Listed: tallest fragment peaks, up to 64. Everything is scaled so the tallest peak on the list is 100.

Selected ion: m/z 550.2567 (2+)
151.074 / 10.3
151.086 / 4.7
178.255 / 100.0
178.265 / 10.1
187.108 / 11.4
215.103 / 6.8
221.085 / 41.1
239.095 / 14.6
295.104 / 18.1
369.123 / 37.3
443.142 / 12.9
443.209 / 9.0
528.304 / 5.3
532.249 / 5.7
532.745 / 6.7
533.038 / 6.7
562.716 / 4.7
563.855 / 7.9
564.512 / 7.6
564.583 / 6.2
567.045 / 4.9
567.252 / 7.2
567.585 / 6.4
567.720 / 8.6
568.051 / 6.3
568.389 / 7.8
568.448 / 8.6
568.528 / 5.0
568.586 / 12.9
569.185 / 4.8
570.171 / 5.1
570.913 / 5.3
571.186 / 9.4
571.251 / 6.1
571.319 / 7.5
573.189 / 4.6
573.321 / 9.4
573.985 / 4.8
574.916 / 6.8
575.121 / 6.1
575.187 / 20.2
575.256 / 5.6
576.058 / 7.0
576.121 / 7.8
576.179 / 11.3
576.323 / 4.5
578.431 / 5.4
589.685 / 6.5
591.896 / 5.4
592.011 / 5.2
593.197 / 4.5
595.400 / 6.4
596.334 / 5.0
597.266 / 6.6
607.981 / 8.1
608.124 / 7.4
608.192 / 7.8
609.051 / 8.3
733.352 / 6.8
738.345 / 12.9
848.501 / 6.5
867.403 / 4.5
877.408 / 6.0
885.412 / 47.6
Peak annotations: 187.108 a(2); 215.103 b(2); 443.209 y(8)^2; 733.352 b(6); 738.345 y(7); 867.403 y(8)-18; 877.408 b(8); 885.412 y(8)
Peptide candidates: {"DVFKDQGSGF": "90%"}
Elemental formula: C49H70N12O17 | Calculated mass: 1098.4982 Da | Precursor error: +0.6 ppm | Explained intensity: 15% | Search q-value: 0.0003 | Residues the ladder does not order: D1-V2, K4-Q6, G7-S8, G9-F10

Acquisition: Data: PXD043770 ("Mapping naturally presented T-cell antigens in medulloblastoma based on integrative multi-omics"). The sample originates from Homo sapiens. The sample: material: brain tumor tissue; clinical group: medulloblastoma; extract: HLA class I immunoprecipitation (W6/32). The workflow contained no protease digestion step. These are CID spectra acquired on Orbitrap Fusion Lumos.